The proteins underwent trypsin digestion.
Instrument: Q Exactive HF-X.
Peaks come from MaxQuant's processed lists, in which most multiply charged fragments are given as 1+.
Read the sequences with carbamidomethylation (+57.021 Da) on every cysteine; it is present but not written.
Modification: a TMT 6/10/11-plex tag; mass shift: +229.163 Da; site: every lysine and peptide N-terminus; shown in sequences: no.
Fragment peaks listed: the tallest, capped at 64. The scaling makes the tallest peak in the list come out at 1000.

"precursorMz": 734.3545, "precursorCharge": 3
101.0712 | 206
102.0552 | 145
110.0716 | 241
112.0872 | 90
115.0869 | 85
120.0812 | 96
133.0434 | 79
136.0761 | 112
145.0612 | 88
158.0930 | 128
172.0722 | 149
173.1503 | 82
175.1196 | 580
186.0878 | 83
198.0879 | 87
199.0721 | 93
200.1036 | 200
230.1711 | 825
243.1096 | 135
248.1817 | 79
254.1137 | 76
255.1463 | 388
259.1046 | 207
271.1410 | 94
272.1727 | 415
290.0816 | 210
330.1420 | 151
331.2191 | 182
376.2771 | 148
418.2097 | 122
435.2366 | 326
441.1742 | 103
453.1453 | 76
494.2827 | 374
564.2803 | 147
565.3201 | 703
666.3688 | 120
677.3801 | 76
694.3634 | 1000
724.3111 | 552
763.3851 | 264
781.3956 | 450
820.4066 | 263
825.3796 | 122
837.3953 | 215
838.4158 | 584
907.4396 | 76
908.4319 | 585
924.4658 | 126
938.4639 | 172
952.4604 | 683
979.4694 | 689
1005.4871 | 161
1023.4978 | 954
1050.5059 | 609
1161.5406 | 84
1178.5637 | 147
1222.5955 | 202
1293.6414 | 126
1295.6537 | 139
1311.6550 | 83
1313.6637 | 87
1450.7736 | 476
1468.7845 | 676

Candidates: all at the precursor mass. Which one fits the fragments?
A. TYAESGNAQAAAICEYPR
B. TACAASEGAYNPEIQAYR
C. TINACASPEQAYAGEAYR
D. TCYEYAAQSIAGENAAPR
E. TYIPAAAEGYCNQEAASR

A, peptide TYAESGNAQAAAICEYPR. A count of matched b and y ions gives 20 for A, 2 for B, 2 for C, 3 for D and 3 for E.

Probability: 99%
Annotated peaks:
m/z 101.07: immonium Q
m/z 102.06: immonium E
m/z 112.09: immonium R-NH3
m/z 133.04: immonium C(cam)
m/z 136.08: immonium Y
m/z 145.06: SG internal
m/z 158.09: y1-NH3
m/z 172.07: GN internal
m/z 175.12: y1
m/z 186.09: NA internal
m/z 200.10: AQ internal
m/z 230.17: whole tag
m/z 243.11: GNA internal
m/z 255.15: y2-NH3
m/z 259.10: SGN internal
m/z 271.14: AQA internal
m/z 272.17: y2
m/z 290.08: CE internal
m/z 330.14: SGNA internal
m/z 331.22: b1
m/z 418.21: y3-NH3
m/z 435.24: y3
m/z 453.15: CEY internal
m/z 494.28: b2
m/z 564.28: y4
m/z 565.32: b3
m/z 666.37: a4
m/z 694.36: b4
m/z 724.31: y5
m/z 763.39: b5-H2O
m/z 781.40: b5
m/z 820.41: b6-H2O
m/z 837.40: y6
m/z 838.42: b6
m/z 908.43: y7
m/z 924.47: a7
m/z 952.46: b7
m/z 979.47: y8
m/z 1005.49: b8-H2O
m/z 1023.50: b8
m/z 1050.51: y9
m/z 1161.54: y10-NH3
m/z 1178.56: y10
m/z 1222.60: b10
m/z 1293.64: b11